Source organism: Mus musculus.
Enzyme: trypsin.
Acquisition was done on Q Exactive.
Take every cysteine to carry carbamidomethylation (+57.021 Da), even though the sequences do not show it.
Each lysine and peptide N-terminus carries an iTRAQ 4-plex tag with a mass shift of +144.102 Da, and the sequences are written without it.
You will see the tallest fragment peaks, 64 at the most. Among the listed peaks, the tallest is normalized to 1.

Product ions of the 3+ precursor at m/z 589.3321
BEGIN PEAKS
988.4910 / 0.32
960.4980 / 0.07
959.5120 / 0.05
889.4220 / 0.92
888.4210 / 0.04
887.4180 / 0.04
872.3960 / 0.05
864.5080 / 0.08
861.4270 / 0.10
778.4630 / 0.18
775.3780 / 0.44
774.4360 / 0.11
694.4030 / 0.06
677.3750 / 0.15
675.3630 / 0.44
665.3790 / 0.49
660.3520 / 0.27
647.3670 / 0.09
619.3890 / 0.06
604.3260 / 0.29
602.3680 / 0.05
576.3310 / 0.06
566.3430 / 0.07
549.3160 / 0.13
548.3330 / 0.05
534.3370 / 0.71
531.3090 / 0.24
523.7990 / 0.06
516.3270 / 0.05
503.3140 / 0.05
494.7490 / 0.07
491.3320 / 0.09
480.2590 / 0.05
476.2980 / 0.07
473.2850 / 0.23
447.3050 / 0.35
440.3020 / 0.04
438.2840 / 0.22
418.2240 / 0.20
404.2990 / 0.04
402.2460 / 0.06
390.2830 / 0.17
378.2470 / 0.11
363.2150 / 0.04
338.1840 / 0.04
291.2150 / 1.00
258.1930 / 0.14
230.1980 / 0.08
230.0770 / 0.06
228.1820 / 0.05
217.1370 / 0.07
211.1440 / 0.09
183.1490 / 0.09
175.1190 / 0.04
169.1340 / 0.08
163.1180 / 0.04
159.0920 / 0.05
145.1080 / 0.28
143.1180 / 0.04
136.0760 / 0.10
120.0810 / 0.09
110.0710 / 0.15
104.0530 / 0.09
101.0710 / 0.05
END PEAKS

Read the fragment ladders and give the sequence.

Precursor record: m/z 589.3321 | charge 3+ | neutral mass 1764.974 Da.

y series, reading in from the C-terminus, initial value water plus a proton (19.018):
y1 291.2150: +272.1972 = K(+144.10)
y2 438.2840: +147.0690 = F
y3 566.3430: +128.0590 = Q
y4 694.4030: +128.0600 = Q
y6 864.5080: +170.1050 = possibly A + V, or G + L/I
The whole peptide (MH+) lies 901.47 above the last y ion, matching a stretch of undetermined residues

From a start of one proton (1.007), the b ions read from the N-terminal end:
b1 258.1930: +257.1857 = L/I with the terminal +144.10
b3 473.2850: +215.0920 = possibly N + T, or Q + S
b4 604.3260: +131.0410 = M
b5 675.3630: +71.0370 = A
b6 774.4360: +99.0730 = V
b8 959.5120: +185.0760 = possibly A + N, or G + Q

Given the precursor mass, the b ion at 774.4360 and the y ion at 864.5080 break bonds that are 128.05 apart: Q
Given the precursor mass, the b ion at 959.5120 and the y ion at 864.5080 break bonds that are 57.03 apart: G
Given the precursor mass, the b ion at 959.5120 and the y ion at 694.4030 break bonds that are 113.07 apart: L/I

These steps get as far as L[215.0920 Da]MAVQGLQQFK, leaving the gaps open. Any L could be I.

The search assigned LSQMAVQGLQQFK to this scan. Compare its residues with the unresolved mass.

- SQ: calculated 215.091, observed 215.0920
The peptide's calculated mass is 1764.980 Da.

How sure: confident, 99%
Annotated peaks: y1 = 291.2150; y2 = 438.2840; y3 = 566.3430; y4 = 694.4030; y6 = 864.5080; b1 = 258.1930; b3 = 473.2850; b4 = 604.3260; b5 = 675.3630; b6 = 774.4360; b8 = 959.5120; y3-H2O = 548.3330; y3-NH3 = 549.3160; y4-NH3 = 677.3750; a1 = 230.1980; a4 = 576.3310; a5 = 647.3670; imm. Q = 101.0710; imm. M = 104.0530; imm. F = 120.0810; whole tag = 145.1080